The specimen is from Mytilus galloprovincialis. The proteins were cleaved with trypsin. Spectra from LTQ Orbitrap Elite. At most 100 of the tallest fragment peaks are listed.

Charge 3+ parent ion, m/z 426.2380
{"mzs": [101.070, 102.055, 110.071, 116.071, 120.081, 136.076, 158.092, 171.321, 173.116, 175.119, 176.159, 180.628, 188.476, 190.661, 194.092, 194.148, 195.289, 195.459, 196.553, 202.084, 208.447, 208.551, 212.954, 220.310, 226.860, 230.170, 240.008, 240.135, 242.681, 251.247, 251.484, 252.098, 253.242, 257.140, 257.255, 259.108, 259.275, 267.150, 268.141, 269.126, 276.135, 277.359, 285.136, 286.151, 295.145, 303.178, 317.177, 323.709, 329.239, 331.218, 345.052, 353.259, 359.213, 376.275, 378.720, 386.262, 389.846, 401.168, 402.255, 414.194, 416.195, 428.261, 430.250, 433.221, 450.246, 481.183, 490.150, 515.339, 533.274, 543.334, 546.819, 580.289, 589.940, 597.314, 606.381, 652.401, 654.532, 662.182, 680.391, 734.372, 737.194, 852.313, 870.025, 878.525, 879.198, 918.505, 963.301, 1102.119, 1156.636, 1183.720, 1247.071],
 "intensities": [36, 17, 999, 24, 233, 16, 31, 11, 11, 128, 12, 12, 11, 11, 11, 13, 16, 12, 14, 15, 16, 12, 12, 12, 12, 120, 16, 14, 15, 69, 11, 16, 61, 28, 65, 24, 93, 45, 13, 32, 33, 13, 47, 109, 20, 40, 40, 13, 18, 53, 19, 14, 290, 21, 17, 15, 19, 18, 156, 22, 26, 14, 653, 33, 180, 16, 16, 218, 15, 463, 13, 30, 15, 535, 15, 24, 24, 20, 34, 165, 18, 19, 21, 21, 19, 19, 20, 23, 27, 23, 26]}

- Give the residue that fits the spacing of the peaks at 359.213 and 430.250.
  With a residue mass of 71.037, alanine (A) matches the gap of 71.037.

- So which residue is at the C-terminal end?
  Residue: arginine (R).

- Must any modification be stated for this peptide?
  Yes, the peptide has a TMT 6/10/11-plex tag on the N-terminus.

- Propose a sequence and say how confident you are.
  1. (tmt)-EAIHFFQR (0.99)

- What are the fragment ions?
  110.071 (immonium H); 430.250 (b2+); 597.314 (y4+); 543.334 (b3+); 359.213 (b1+); 120.081 (immonium F); 515.339 (a3+); 450.246 (y3+); 734.372 (y5+); 402.255 (a2+); 175.119 (y1+); 230.170 (cleaved tag); 286.151 (y2-NH3+); 331.218 (a1+); 285.136 (int HF); 267.150 (int FF-CO); 303.178 (y2+); 101.070 (immonium Q); 680.391 (b4+); 276.135 (int FQ); 433.221 (y3-NH3+); 158.092 (y1-NH3+); 580.289 (y4-NH3+); 257.140 (int HF-CO); 652.401 (a4+); 295.145 (int FF); 102.055 (immonium E)

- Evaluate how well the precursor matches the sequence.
  We calculate m/z 426.2382, so the error is -0.4 ppm.